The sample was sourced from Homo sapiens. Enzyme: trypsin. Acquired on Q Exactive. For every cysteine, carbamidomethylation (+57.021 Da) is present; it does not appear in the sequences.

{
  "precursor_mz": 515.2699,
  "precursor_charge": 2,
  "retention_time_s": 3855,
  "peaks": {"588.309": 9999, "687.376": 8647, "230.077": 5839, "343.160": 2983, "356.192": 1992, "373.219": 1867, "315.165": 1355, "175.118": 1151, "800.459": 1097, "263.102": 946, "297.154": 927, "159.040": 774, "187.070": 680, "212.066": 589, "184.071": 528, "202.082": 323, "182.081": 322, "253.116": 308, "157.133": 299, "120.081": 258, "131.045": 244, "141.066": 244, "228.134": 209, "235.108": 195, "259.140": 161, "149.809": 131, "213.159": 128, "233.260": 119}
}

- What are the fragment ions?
  m/z 175.118: y1
m/z 373.219: y3
m/z 588.309: y5
m/z 687.376: y6
m/z 800.459: y7
m/z 159.040: b1
m/z 230.077: b2
m/z 343.160: b3
m/z 259.140: y2-NH3
m/z 356.192: y3-NH3
m/z 212.066: b2-H2O
m/z 131.045: a1
m/z 202.082: a2
m/z 315.165: a3
m/z 213.159: internal LV

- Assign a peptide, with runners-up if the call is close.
  (+43.01)-DALVSQPTR (85%)

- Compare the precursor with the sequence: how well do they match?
  The mass error is +0.2 ppm, as the calculated m/z is 515.2698.